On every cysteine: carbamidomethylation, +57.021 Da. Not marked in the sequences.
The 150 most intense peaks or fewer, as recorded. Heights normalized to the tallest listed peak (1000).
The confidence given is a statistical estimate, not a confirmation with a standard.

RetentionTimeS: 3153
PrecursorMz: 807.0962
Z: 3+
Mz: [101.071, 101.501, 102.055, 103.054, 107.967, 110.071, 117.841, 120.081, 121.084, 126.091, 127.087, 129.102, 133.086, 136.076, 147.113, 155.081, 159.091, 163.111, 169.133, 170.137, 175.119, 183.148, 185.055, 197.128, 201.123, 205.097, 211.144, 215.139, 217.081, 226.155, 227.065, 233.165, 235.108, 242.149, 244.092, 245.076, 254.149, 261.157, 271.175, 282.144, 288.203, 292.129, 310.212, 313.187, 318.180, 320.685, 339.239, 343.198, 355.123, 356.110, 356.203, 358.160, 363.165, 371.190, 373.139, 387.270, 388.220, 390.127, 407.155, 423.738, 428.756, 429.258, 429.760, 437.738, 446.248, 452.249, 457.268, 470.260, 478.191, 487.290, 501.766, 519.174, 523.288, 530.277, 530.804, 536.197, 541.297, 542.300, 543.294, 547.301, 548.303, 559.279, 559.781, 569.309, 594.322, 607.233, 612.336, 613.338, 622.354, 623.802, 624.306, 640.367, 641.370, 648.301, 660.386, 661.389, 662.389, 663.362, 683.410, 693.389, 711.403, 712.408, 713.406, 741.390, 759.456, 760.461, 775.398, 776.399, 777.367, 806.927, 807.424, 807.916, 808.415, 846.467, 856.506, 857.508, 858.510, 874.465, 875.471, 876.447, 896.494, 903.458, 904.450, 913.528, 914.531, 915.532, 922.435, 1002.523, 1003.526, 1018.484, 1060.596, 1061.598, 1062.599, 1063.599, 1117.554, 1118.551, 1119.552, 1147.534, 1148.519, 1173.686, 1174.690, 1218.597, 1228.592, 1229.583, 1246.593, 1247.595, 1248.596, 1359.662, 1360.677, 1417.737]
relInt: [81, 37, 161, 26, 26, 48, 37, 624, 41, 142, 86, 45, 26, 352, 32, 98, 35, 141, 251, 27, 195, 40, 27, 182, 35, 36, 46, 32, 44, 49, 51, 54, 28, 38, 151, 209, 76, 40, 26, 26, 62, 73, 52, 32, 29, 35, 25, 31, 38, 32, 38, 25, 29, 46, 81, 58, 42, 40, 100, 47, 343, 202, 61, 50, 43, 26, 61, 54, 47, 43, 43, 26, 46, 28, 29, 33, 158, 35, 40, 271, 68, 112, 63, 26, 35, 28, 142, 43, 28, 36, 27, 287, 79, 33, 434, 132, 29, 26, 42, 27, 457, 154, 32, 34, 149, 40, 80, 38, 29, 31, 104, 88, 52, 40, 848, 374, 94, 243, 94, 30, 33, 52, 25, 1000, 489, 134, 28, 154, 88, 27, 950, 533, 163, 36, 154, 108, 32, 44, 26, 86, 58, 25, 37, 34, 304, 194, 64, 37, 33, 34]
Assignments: y8 (913.528), y9 (1060.596), y7 (856.506), imm F (120.081), y9 iso1 (1061.598), y8 iso1 (914.531), b7 (711.403), y5 (660.386), y7 iso1 (857.508), imm Y (136.076), y7^2+ (428.756), b11 (1246.593), b6 (640.367), y4 (547.301), a2 (169.133), b8 (874.465), internal DE (245.076), y7^2+ iso1 (429.258), y1 (175.119), b11 iso1 (1247.595), b2 (197.128), y9 iso2 (1062.599), imm E (102.055), internal PTTAK(+42.01) (541.297), b9 (1002.523), b10 (1117.554), b7 iso1 (712.408), internal QD (244.092), y6 (759.456), imm K(ac)-NH3 (126.091), internal PTTAK(+42.01)A (612.336), y8 iso2 (915.532), y5 iso1 (661.389), b10^2+ (559.279), b10 iso1 (1118.551), internal YQD (407.155), internal GP (155.081), y7 iso2 (858.510), b8 iso1 (875.471), b9 iso1 (1003.526), internal GP-CO (127.087), y10 (1173.686), imm Q (101.071), b6 iso1 (641.370), internal GPV (254.149), internal YQ (292.129), y4 iso1 (548.303), b11 iso2 (1248.596), b10^2+ iso1 (559.781), y2 (288.203), y8^2+ (457.268), y7^2+ iso2 (429.760), y10 iso1 (1174.690), y3 (387.270), internal IF-CO (233.165), b5 (470.260), internal PVL (310.212), internal DE-H2O (227.065), b8^2+ (437.738), internal AYQD (478.191), internal PTTA (371.190), internal DE-CO (217.081), b9^2+ (501.766), internal PTTAK(+42.01)A iso1 (613.338), a7 (683.410), imm F iso1 (121.084), internal IF (261.157), a8 (846.467), y6 iso1 (760.461), b7^2+ (356.203), internal AK(+42.01) (242.149), b11-H2O (1228.592), y9 iso3 (1063.599), internal FG (205.097), b11^2+ (623.802), b6^2+ (320.685), internal PTTAK(+42.01) iso1 (542.300), y12 (1417.737), internal YQDE (536.197), y8-NH3 (896.494), b10 iso2 (1119.552), internal AK(+42.01)A (313.187), b7 iso2 (713.406), internal TAK(+42.01) (343.198), y5 iso2 (662.389), internal IFG (318.180), internal AYQ (363.165), y9^2+ (530.804), internal AY (235.108), y4-NH3 (530.277), b6-H2O (622.354), a2 iso1 (170.137), b7-H2O (693.389), b11^2+ iso1 (624.306), y2-NH3 (271.175), b5-H2O (452.249), internal PVLCV (569.309), internal DEI (358.160), a11 (1218.597)
Best hit: VPTTAK(+42.01)AYQDEIFGPVLCVLR
Conf.: 85%
Could also be: PVTTAK(+42.01)AYQDEIFGPVLCVLR, probability 15%
These differ by one swap of neighbours.
Precursor error: +2.1 ppm | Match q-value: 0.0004 | Source protein: methylmalonate-semialdehyde dehydrogenase (CoA acylating) (msdA, Q9L1J1) | Residues: 373-393 | Measured neutral mass: 2418.267 Da

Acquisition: In terms of species, the sample is from Streptomyces coelicolor. Conditions of this sample: strain: M145; material: mycelium cells; medium: TSB with 50 mM glucose; time: log phase, 2 days. Protease used: trypsin. Setup: Q Exactive HF-X, HCD.